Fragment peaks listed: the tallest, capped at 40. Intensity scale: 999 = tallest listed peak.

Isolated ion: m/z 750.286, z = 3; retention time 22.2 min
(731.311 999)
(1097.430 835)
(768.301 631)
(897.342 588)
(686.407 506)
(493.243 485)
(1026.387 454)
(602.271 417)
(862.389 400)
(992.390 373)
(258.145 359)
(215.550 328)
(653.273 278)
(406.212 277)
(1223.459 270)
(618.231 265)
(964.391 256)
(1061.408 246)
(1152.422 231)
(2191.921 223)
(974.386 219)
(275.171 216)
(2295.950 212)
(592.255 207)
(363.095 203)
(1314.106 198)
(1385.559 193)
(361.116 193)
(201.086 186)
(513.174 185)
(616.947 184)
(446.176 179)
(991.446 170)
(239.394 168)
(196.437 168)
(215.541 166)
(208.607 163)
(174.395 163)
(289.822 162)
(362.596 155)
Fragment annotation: 275.171 = y2+ +QK, 406.212 = y3+ +M, 493.243 = y4+ +S, 653.273 = y5+ +C(cam), 768.301 = y6+ +D, 897.342 = y7+ +E, 1026.387 = y8+ +E, 1097.430 = y9+ +A, 602.271 = b5+, 731.311 = b6+ +E, 446.176 = b7++ +C(cam), 992.390 = b8+ +T, 1152.422 = b9+ +C(cam), 1223.459 = b10+ +A, 258.145 = y2-NH3+, 974.386 = b8-H2O+, 964.391 = a8+, 201.086 = int(AE), 361.116 = int(C(cam)AE), 363.095 = int(DC(cam)S)
Top hit: LC(cam)RGDEC(cam)TC(cam)AEEDC(cam)SMQK
Reliability: secure, 99%
Elemental formula: C83H137N27O36S5
Backbone bonds with an ion: 12 of 17
From protein: Complement C3-like (LOC115582857, A0A671YR33)
Residues: 1489-1506
Neutral mass: 2247.836 Da
Residues whose order the peaks leave open: L1-D5, Q17-K18

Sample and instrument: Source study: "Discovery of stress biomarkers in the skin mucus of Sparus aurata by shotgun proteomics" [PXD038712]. The sample was obtained from Sparus aurata. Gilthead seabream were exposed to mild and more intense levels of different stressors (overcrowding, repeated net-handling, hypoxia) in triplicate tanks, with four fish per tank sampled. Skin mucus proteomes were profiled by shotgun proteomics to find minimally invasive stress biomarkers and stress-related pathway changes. The sample: material: skin mucus; treatment: hypoxia. The digesting enzyme was trypsin. Instrument: Q Exactive.